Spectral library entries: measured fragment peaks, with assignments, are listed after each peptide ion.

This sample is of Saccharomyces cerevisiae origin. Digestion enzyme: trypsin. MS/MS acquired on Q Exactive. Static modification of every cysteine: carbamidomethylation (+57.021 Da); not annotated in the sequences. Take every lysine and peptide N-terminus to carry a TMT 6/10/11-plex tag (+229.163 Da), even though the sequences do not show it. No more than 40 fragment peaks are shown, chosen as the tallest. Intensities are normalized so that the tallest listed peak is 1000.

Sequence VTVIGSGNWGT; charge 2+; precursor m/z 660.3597
mz:110.072 intensity:109
mz:120.081 intensity:73
mz:133.044 intensity:57
mz:136.076 intensity:115
mz:159.077 intensity:223 assignment:y2-H2O
mz:159.092 intensity:1000 assignment:immonium W
mz:170.061 intensity:72
mz:175.120 intensity:109
mz:176.160 intensity:78
mz:228.509 intensity:65
mz:230.171 intensity:706 assignment:cleaved tag
mz:301.245 intensity:73 assignment:a1
mz:317.203 intensity:63
mz:328.130 intensity:82
mz:329.240 intensity:175 assignment:b1
mz:359.213 intensity:60
mz:376.276 intensity:181
mz:416.272 intensity:57
mz:430.287 intensity:333 assignment:b2
mz:501.361 intensity:127 assignment:a3
mz:508.262 intensity:72
mz:511.345 intensity:81 assignment:b3-H2O
mz:529.356 intensity:623 assignment:b3
mz:531.299 intensity:356
mz:546.383 intensity:69
mz:590.299 intensity:55
mz:619.363 intensity:60
mz:632.344 intensity:149
mz:642.440 intensity:363 assignment:b4
mz:678.369 intensity:53
mz:699.464 intensity:177 assignment:b5
mz:758.500 intensity:53 assignment:a6
mz:786.494 intensity:93 assignment:b6
mz:792.411 intensity:91
mz:818.412 intensity:60
mz:825.506 intensity:51 assignment:b7-H2O
mz:843.517 intensity:151 assignment:b7
mz:929.563 intensity:115 assignment:a8
mz:957.559 intensity:250 assignment:b8
mz:989.492 intensity:53
Confidence: 0.99

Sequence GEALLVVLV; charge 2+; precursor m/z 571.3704
mz:110.072 intensity:34
mz:120.081 intensity:122
mz:136.076 intensity:61
mz:156.077 intensity:34
mz:169.134 intensity:42
mz:176.120 intensity:25
mz:185.165 intensity:78
mz:195.149 intensity:30
mz:197.129 intensity:42
mz:203.024 intensity:26
mz:208.097 intensity:33
mz:213.160 intensity:71 assignment:y2-H2O
mz:218.915 intensity:28
mz:228.507 intensity:113
mz:228.517 intensity:68
mz:230.171 intensity:193 assignment:cleaved tag
mz:241.156 intensity:44
mz:261.806 intensity:27
mz:273.214 intensity:40
mz:315.260 intensity:53
mz:323.090 intensity:37
mz:341.146 intensity:31
mz:343.255 intensity:52
mz:355.140 intensity:30
mz:359.213 intensity:44
mz:393.235 intensity:36
mz:416.235 intensity:58 assignment:b2
mz:458.283 intensity:81
mz:472.320 intensity:33
mz:487.273 intensity:234 assignment:b3
mz:493.047 intensity:27
mz:600.357 intensity:653 assignment:b4
mz:621.346 intensity:113
mz:685.444 intensity:53 assignment:a5
mz:713.441 intensity:1000 assignment:b5
mz:731.883 intensity:33
mz:784.516 intensity:55 assignment:a6
mz:812.510 intensity:428 assignment:b6
mz:823.409 intensity:30
mz:911.580 intensity:57 assignment:b7
Confidence: 0.98